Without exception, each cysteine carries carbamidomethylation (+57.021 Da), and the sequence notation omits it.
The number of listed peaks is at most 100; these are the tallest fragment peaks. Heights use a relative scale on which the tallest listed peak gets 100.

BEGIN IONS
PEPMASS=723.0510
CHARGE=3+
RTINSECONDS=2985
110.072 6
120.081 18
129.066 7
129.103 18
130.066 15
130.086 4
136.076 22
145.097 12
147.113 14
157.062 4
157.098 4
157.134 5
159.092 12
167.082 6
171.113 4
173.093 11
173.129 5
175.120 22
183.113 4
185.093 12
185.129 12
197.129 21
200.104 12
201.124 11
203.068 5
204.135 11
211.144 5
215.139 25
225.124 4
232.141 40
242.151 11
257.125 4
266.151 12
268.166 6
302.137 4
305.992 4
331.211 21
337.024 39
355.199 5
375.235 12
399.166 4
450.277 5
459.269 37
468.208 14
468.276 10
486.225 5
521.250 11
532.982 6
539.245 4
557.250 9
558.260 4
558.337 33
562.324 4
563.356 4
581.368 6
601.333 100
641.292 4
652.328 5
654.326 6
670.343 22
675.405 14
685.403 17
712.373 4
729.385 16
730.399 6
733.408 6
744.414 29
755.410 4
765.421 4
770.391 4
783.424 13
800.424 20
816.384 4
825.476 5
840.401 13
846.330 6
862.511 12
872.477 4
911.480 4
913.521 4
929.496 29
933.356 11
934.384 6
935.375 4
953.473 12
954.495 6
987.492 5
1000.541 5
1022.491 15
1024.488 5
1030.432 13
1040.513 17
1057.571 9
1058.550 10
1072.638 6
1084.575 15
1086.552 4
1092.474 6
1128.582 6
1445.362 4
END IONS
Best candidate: SDPSVALLQQAQGQWVQVGR
Chance of being right: 0.99
Mods: none | Bond coverage: 16 of 19 | Protein: Copine-7 (CPNE7, Q9UBL6) | Residues whose order the peaks leave open: S1-D2, P3-V5
Peak annotations: 175.120 y1 +R | 232.141 y2 +G | 331.211 y3 +V | 459.269 y4 +Q | 558.337 y5 +V | 744.414 y6 +W | 872.477 y7 +Q | 929.496 y8 +G | 1057.571 y9 +Q | 1128.582 y10 +A | 203.068 b2 +SD | 486.225 b5 +PSV | 557.250 b6 +A | 670.343 b7 +L | 783.424 b8 +L | 911.480 b9 +Q | 1040.513 y9-NH3 | 468.208 b5-H2O | 539.245 b6-H2O | 652.328 b7-H2O | 765.421 b8-H2O | 257.125 AQG internal | 355.199 PSVA internal | 581.368 PSVALL internal | 159.092 W immonium

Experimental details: The sample originates from Homo sapiens. The protein sample was treated with trypsin for digestion. Which fragmentation method? HCD.